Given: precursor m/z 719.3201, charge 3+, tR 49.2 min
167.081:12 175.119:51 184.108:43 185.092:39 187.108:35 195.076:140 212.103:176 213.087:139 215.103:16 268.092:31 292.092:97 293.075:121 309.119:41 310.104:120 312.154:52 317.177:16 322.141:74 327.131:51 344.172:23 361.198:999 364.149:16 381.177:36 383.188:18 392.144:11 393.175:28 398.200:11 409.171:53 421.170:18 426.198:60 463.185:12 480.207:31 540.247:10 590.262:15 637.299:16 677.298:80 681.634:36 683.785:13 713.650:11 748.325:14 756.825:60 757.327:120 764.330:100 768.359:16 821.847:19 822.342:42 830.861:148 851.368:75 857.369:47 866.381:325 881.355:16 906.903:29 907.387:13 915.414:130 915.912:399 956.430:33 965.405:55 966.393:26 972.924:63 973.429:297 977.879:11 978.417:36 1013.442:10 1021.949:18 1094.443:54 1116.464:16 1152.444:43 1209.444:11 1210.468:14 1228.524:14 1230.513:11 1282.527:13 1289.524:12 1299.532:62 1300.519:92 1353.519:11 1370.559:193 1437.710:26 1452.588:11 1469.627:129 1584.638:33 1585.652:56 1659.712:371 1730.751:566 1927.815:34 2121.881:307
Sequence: NPDVAFFRDENSSSNDWR
Est. probability: 99%
Mods: none; Elemental formula: C92H130N28O33; Error: +1.4 ppm; Share of listed intensity explained: 54%; Neutral mass: 2154.938 Da
Interpreted peaks: 175.119 [y1], 184.108 [a2], 185.092 [internal PD-CO], 187.108 [internal DV-CO], 195.076 [b2-NH3], 212.103 [b2], 213.087 [internal PD], 215.103 [internal DV], 309.119 [b3-H2O], 310.104 [b3-NH3], 312.154 [internal PDV], 327.131 [b3], 344.172 [y2-NH3], 361.198 [y2], 398.200 [a4], 409.171 [b4-NH3], 426.198 [b4], 480.207 [b5-NH3], 590.262 [y4], 677.298 [y5], 756.825 [y12++], 764.330 [y6], 821.847 [y13-NH3++], 851.368 [y7], 857.369 [y14-NH3++], 906.903 [y15-NH3++], 915.414 [y15++], 965.405 [y8], 972.924 [y16++], 1094.443 [y9], 1659.712 [y13], 1730.751 [y14], 1927.815 [y16-NH3]

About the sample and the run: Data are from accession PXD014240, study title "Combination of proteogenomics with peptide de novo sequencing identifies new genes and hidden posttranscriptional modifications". The analysed material came from Sordaria macrospora. Sample details: strain: R19027 (wild type); genotype: wild type; genome: PRJNA391581; material: mycelium; time: 7 days; medium: BMM liquid medium; method: trypsin digestion, pH 8. The proteins underwent trypsin digestion.